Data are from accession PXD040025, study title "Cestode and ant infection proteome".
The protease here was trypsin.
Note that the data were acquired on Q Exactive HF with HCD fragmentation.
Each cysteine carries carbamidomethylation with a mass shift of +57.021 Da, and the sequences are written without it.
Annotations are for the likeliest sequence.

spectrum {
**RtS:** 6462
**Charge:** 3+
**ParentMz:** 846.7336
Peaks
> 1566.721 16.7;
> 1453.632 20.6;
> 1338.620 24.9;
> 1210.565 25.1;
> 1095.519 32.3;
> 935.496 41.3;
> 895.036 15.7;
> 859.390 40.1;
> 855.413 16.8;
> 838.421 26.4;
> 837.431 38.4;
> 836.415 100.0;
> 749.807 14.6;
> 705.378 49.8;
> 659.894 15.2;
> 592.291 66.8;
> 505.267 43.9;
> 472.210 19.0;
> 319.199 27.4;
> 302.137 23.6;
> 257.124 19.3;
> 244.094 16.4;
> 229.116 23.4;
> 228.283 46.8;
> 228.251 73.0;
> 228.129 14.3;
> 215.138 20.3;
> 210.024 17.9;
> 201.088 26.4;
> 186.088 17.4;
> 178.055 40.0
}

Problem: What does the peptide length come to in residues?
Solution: Peptide length = 25 residues.

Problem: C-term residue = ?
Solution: Lysine, written K.

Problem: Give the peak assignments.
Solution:
319.199: y3
505.267: y5
592.291: y6
705.378: y7
836.415: y8
935.496: y9
1095.519: y10
1210.565: y11
1338.620: y13
1453.632: y14
1566.721: y15
201.088: b2
302.137: b3
859.390: b9
186.088: internal-AN
244.094: internal-DGA
257.124: internal-ANA

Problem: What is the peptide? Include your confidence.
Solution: AETSDVANAILDGADCVMLSGETAK
How sure: firm, 99%

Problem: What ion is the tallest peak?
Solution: At m/z 836.415: y8, corresponding to the last 8 residues (MLSGETAK), charge 1+.

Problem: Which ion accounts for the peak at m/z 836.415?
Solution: The m/z 836.415 peak is y8, meaning the last 8 residues (MLSGETAK), charge 1+.